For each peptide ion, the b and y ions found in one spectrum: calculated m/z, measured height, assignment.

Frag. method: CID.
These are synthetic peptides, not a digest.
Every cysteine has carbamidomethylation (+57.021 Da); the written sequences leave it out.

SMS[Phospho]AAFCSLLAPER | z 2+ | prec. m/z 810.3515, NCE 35
304.162,8 y2+
386.078,3 b3+
401.214,100 y3+
457.115,1 b4+
472.251,95 y4+
473.245,13 y8++
528.152,2 b5+
582.298,4 y10++
585.336,31 y5+
617.816,5 y11++
675.221,26 b6+
698.420,6 y6+
701.315,5 y12++
785.452,14 y7+
835.251,5 b7+
945.482,23 y8+
1035.368,2 b9+
1092.551,24 y9+
1148.452,9 b10+
1163.588,2 y10+
1219.489,21 b11+
1234.625,1 y11+
1401.623,6 y12+
1445.584,2 b13+

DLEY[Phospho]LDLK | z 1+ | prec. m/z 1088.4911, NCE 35
358.161,6 b3+
375.224,11 y3+
488.308,12 y4+
601.191,70 b4+
714.275,37 b5+
731.338,34 y5+
829.302,100 b6+
860.380,13 y6+
942.386,54 b7+
973.464,85 y7+

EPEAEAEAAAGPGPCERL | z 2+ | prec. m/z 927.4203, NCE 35
417.246,2 y3+
427.182,2 b4+
556.225,2 b5+
614.293,2 y12++
627.262,7 b6+
649.812,4 y13++
674.329,9 y5+
714.333,4 y14++
731.350,7 y6+
749.851,2 y15++
756.305,6 b7+
814.373,37 y16++
827.342,9 b8+
828.403,56 y7+
861.873,24 b17++
862.899,20 y17++
885.425,100 y8+
898.379,26 b9+
956.462,44 y9+
969.416,32 b10+
1026.438,17 b11+
1027.499,30 y10+
1098.536,17 y11+
1123.490,2 b12+
1180.512,1 b13+
1227.579,11 y12+
1298.616,7 y13+
1427.658,3 y14+
1566.638,1 b16+
1627.738,2 y16+